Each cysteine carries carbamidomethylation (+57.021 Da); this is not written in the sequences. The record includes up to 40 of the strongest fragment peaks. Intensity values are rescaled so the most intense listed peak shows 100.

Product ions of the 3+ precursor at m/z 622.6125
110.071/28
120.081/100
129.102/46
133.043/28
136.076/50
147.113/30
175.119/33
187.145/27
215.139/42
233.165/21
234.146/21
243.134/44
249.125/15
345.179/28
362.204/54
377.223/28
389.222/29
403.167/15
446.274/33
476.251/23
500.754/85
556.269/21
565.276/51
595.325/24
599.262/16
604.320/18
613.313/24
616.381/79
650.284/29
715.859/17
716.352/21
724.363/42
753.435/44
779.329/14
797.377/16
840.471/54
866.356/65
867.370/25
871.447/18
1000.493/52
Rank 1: KFGYVEFESEEDMQK, probability 0.99
Theoretical neutral mass: 1864.8189 Da
Mass error: -1.7 ppm
Intensity explained: 33%
Measured neutral mass: 1864.816 Da
Residues whose order the peaks leave open: K1-V5, E11-Q14
Assigned peaks: 120.08 imm(F); 129.10 y1-H2O; 136.08 imm(Y); 147.11 y1; 595.33 b5; 650.28 y5; 724.36 b6; 779.33 y6; 866.36 y7; 871.45 b7; 1000.49 b8

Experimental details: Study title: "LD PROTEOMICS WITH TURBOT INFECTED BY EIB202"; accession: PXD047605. Sample species: Scophthalmus maximus. Recorded for this sample: material: liver lipid droplets; time: 48 hours post-injection; treatment: PBS injection (control). Peptides were produced with trypsin as the protease. Acquisition details: instrument Q Exactive HF, fragmentation HCD.